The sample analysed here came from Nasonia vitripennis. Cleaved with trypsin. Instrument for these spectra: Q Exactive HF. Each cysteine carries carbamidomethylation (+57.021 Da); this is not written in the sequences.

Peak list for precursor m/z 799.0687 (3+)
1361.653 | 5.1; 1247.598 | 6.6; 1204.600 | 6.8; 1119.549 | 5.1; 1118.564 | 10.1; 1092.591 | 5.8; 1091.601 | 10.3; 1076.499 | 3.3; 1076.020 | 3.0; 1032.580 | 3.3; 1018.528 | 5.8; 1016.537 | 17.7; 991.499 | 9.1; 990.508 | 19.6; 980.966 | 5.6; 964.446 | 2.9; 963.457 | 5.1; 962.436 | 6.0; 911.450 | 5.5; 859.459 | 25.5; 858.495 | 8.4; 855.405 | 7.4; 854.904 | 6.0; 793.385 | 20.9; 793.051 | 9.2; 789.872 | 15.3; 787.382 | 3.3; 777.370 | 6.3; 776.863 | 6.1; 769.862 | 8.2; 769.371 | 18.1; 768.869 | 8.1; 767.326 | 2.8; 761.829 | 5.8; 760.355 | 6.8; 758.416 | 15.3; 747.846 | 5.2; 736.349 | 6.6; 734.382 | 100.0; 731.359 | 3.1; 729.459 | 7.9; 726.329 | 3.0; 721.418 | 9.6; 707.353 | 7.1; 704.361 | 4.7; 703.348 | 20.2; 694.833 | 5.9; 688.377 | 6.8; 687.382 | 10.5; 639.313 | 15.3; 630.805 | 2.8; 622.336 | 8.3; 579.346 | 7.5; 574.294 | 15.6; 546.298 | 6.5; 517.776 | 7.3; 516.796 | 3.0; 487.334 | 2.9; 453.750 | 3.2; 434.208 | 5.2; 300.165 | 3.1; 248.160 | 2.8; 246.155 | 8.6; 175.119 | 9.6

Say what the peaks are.
  175.119 y1
  246.155 y2
  574.294 y5
  687.382 y6
  758.416 y7
  859.459 y8
  990.508 y9
  1118.564 y10
  1247.598 y11
  1361.653 y12
  622.336 b5
  721.418 b6
  453.750 b8^2+
  517.776 b9^2+
  639.313 b11^2+
  703.348 b12^2+
  768.869 b13^2+
  854.904 b15^2+
  911.450 b16^2+
  736.349 y13-H2O^2+
  1016.537 b9-H2O
  630.805 b11-NH3^2+
  694.833 b12-NH3^2+
  760.355 b13-NH3^2+
  793.051 precursor-H2O^3+
  793.385 precursor-NH3^3+
  855.405 b15^2+ iso1

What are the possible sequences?
KRAEHVGQQNEQMTAIAQEAR
Confidence: confident
Other candidates: none in contention

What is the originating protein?
Laminin subunit gamma-1 (A0A7M7G9M7), residues 1174 to 1194.

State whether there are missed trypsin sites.
2, on the C-terminal side of K1 and R2.

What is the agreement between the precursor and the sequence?
Calculated m/z: 799.0680; error: +0.8 ppm.

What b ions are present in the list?
b5, b6, b8, b9, b11, b12, b13, b15 and b16.